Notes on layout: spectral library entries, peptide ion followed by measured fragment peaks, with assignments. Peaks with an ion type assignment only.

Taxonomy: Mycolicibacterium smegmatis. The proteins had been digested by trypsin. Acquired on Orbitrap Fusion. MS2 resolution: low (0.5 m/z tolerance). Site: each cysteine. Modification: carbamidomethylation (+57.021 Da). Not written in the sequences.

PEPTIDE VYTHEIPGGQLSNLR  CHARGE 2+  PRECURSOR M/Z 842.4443
-----
136.10,43 immonium Y
175.16,66 y1
235.05,77 a2
263.06,59 b2
402.29,49 y3
473.31,58 a4
483.24,57 b4-H2O
501.35,124 b4
602.30,86 y5 or a5
630.28,287 b5
631.41,85 b5 iso1
743.37,96 b6
787.46,37 y7
924.45,38 y9-NH3
941.56,999 y9
942.56,495 y9 iso1
1054.59,223 y10
1055.70,134 y10 iso1
1183.69,206 y11
1184.65,111 y11 iso1
1320.66,27 y12
-----
ID confidence: 99%

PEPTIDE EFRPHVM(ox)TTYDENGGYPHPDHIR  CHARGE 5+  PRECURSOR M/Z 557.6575
-----
136.09,999 immonium Y
175.03,492 y1
217.25,64 b3++
249.12,82 a2
288.20,401 y2
334.34,277 b5++
387.81,210 y6++
425.25,412 y3
457.26,303 b7++
508.00,215 b8++
540.42,323 y4
637.38,912 y5
638.29,333 y5 iso1
667.38,279 b5
756.37,107 y6-H2O
766.42,186 b6
774.45,135 y6
854.41,275 y7-NH3
855.46,122 y7-NH3 iso1
871.47,248 y7
872.45,124 y7 iso1
-----
ID confidence: 99%